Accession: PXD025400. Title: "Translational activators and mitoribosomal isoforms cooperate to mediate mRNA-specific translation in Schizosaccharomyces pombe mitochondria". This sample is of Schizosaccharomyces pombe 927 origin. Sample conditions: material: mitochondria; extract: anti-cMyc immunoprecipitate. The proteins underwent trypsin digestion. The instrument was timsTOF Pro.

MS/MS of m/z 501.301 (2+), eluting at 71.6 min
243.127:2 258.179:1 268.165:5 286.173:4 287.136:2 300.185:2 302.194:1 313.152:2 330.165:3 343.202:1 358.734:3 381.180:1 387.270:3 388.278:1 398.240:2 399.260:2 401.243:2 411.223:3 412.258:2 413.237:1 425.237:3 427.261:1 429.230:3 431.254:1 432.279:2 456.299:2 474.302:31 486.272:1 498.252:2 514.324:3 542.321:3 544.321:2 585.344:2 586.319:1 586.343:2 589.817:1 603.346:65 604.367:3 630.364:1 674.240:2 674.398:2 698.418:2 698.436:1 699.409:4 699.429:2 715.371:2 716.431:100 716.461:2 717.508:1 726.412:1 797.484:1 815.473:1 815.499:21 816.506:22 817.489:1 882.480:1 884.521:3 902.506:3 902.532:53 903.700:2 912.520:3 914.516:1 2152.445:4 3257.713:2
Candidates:
- VSVLESLVR: near certain
PTMs: none
Formula: C44H80N12O14
Share of listed intensity explained: 74%
Bonds covered: 6 of 8
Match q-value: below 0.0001
Species: Schizosaccharomyces pombe
Precursor neutral mass: 1000.587 Da
Order not shown by the fragments: L7-R9
Assigned peaks: {"716.431": "y6", "603.346": "y5", "902.532": "y8", "474.302": "y4", "815.499": "y7", "268.165": "b3-H2O", "286.173": "b3", "699.409": "y6-NH3", "330.165": "int(LES)", "387.270": "y3", "884.521": "y8-H2O", "399.260": "b4", "456.299": "y4-H2O", "585.344": "y5-H2O", "698.418": "y6-H2O", "797.484": "y7-H2O", "586.319": "y5-NH3", "258.179": "a3"}